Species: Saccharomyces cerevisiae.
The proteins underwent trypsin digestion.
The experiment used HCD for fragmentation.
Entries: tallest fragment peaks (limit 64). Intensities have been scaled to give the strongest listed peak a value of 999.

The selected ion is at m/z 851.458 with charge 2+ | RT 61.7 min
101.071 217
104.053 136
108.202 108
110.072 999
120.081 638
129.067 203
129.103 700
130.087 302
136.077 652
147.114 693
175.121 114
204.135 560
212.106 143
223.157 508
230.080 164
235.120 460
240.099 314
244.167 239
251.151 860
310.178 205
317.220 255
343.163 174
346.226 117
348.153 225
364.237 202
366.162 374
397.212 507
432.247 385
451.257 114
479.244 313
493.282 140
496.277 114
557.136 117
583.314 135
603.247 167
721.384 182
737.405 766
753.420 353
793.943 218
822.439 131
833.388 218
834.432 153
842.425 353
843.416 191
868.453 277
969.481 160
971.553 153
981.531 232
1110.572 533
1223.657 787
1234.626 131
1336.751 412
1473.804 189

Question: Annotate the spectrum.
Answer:
147.11	y1
310.18	y2
397.21	y3
496.28	y4
583.31	y5
753.42	y7
868.45	y8
981.53	y9
1110.57	y10
1223.66	y11
1336.75	y12
1473.80	y13
737.41	y13(2+)
366.16	b3
479.24	b4
129.10	y1-H2O
130.09	y1-NH3
348.15	b3-H2O
223.16	int(HL-CO)
235.12	int(PH)
251.15	int(HL)
364.24	int(HLI)
493.28	int(HLIE)
104.05	Imm-M
110.07	Imm-H
136.08	Imm-Y

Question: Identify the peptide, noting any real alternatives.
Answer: MPHLIELDGLSVSYK
How sure: 0.90

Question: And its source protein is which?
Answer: Uncharacterized ABC transporter ATP-binding protein YDR061W (YDR061W, Q12298), residues 303 to 317.

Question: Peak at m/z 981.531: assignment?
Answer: m/z: 981.531 | Ion: y9 | Description: the last 9 residues (LDGLSVSYK), charge 1+

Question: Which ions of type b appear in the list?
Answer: b3 and b4.